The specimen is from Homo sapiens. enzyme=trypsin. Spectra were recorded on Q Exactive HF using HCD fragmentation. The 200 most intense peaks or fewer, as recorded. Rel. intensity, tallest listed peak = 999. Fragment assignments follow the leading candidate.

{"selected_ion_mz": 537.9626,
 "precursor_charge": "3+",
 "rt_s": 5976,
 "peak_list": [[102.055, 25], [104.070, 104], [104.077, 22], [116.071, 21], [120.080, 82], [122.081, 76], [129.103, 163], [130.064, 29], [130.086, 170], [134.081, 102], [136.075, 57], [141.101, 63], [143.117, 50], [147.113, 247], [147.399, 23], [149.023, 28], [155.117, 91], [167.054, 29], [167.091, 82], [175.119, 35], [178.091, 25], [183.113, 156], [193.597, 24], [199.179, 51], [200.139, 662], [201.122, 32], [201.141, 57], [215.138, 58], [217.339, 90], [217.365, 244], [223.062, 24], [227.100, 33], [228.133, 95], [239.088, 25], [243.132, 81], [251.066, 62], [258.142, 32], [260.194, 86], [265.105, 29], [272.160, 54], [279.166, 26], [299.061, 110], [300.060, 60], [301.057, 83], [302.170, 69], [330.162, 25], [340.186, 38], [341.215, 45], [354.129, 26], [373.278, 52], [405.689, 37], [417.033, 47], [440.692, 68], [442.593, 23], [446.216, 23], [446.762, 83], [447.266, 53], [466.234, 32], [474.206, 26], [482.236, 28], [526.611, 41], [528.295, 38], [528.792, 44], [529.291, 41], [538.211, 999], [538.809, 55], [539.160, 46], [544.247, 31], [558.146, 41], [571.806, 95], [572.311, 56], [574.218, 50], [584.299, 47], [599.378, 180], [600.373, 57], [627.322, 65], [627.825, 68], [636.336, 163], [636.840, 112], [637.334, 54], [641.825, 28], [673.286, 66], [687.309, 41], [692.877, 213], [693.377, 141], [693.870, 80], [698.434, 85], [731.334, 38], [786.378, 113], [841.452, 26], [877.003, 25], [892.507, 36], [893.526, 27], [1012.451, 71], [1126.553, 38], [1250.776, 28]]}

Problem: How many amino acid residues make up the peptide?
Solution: The peptide is 13 residues long.

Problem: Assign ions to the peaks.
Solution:
- y1+ +K, 147.113
- y2+ +I, 260.194
- y3+ +L, 373.278
- y5+ +PE, 599.378
- y6+ +V, 698.434
- y7+ +H[+57.0215], 892.507
- y7++, 446.762
- y8++ +Y, 528.295
- y9++ +S, 571.806
- y10++ +E, 636.336
- y11++ +L, 692.877
- b2+ +NL, 228.133
- b3+ +L, 341.215
- y1-H2O+, 129.103
- y1-NH3+, 130.086
- y10-H2O++, 627.322
- y10-NH3++, 627.825
- a2+, 200.139
- internal LE-CO, 215.138
- internal PE, 227.100
- internal LE, 243.132
- internal LES, 330.162
- internal PEL, 340.186
- internal SYH[+57.0215]V, 544.247
- internal ESYH[+57.0215], 574.218
- immonium E, 102.055
- immonium Y, 136.075
- a2+ 13C, 201.141
- y7++ 13C, 447.266
- y8++ 13C, 528.792
- y8++ 13C2, 529.291
- y9++ 13C, 572.311
- y10++ 13C, 636.840
- y11++ 13C, 693.377

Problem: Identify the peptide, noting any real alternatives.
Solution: {"NLLESYH[+57.0215]VPELIK": "90%"}

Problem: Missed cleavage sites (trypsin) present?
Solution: No site was missed.

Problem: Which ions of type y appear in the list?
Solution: y1, y2, y3, y5, y6, y7, y8, y9, y10 and y11.

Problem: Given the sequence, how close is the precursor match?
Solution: The deviation from the calculated m/z of 537.9629 is -0.5 ppm.

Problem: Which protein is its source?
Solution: Leucine-rich PPR motif-containing protein, mitochondrial (LRPPRC, P42704), residues 628 to 640.